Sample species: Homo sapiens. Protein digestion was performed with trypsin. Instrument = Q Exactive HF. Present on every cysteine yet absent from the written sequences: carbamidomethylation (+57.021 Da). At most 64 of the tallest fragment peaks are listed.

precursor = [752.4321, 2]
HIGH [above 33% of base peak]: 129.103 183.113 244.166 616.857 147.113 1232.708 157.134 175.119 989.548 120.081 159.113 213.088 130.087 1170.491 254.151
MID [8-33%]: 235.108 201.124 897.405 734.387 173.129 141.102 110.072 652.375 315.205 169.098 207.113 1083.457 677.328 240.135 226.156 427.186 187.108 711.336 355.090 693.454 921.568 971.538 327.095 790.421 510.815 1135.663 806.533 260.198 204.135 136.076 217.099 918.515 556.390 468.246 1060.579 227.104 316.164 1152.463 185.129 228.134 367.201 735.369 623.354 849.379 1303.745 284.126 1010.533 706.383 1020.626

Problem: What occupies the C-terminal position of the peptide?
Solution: Lysine (K)

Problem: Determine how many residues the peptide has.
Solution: Its length is 14 residues.

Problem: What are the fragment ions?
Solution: 147.113 -> y1; 244.166 -> y2; 315.205 -> y3; 556.390 -> y5; 693.454 -> y6; 806.533 -> y7; 921.568 -> y8; 1020.626 -> y9; 510.815 -> y9++; 1135.663 -> y10; 1232.708 -> y11; 616.857 -> y11++; 1303.745 -> y12; 652.375 -> y12++; 201.124 -> b2; 129.103 -> y1-H2O; 130.087 -> y1-NH3; 226.156 -> y2-H2O; 183.113 -> b2-H2O; 254.151 -> b3-H2O; 173.129 -> a2; 141.102 -> int. AP-CO; 169.098 -> int. AP; 213.088 -> int. PD; 284.126 -> int. APD; 427.186 -> int. PDVD; 677.328 -> int. PDVDLH; 110.072 -> immonium H

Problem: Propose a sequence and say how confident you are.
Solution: VTAPDVDLHLKAPK
Confidence: near certain, 99%

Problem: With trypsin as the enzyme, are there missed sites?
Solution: The count is 1, after K11.